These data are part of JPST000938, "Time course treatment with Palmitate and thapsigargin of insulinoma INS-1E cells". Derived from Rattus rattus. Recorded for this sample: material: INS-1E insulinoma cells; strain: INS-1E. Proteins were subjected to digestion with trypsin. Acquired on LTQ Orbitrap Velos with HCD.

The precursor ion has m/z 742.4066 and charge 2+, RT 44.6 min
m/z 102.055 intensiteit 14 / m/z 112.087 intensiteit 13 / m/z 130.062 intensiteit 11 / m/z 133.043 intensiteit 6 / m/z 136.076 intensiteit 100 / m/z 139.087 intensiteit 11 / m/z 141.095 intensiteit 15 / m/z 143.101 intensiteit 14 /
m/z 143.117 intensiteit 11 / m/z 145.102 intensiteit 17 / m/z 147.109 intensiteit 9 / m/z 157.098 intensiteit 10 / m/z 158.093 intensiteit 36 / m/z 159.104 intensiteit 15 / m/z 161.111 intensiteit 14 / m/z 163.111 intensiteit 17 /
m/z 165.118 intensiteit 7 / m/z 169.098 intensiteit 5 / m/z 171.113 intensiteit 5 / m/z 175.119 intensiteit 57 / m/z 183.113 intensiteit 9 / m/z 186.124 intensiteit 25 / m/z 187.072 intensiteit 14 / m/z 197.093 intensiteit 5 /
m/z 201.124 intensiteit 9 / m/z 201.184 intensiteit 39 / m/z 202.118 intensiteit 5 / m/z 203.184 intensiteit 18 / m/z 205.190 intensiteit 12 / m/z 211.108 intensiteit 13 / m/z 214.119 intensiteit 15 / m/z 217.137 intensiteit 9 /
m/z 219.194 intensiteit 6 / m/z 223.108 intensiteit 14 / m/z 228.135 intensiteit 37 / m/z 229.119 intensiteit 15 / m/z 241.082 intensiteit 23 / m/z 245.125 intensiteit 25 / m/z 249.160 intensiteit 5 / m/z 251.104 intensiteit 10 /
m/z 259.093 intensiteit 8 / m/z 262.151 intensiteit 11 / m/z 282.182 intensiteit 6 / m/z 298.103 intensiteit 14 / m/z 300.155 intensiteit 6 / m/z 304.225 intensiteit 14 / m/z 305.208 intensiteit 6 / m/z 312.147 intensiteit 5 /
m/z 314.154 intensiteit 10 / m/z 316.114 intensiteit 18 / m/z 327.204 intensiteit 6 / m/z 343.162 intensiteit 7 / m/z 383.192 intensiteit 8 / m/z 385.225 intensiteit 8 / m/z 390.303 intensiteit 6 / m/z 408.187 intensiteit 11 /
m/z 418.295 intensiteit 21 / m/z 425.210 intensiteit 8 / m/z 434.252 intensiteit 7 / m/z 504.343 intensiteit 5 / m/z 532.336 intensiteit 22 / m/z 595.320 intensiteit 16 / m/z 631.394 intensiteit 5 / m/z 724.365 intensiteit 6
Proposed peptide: [iTRAQ8plex]-LNVEEGLYSR
Posterior probability: 0.99
Next best: none
Theoretical neutral mass: 1482.7985 Da | Mass error: +0.1 ppm | Bond coverage: 8 of 9 | Protein: Glycosyltransferase 8 domain-containing protein 1 (Glt8d1, Q6AYF6) | Protein positions: 268-277 | Neutral mass: 1482.799 Da | Order taken from the database: G6-L7
Fragment annotation: 102.055 = immonium E, 112.087 = immonium R-NH3, 136.076 = immonium Y, 158.093 = y1-NH3, 175.119 = y1, 245.125 = y2-NH3, 262.151 = y2, 298.103 = int(EEG-H2O), 300.155 = int(EGL), 305.208 = cleaved tag, 316.114 = int(EEG), 343.162 = int(NVE), 390.303 = a1, 408.187 = y3-NH3, 418.295 = b1, 425.210 = y3, 504.343 = a2, 532.336 = b2, 595.320 = y5, 631.394 = b3, 724.365 = y6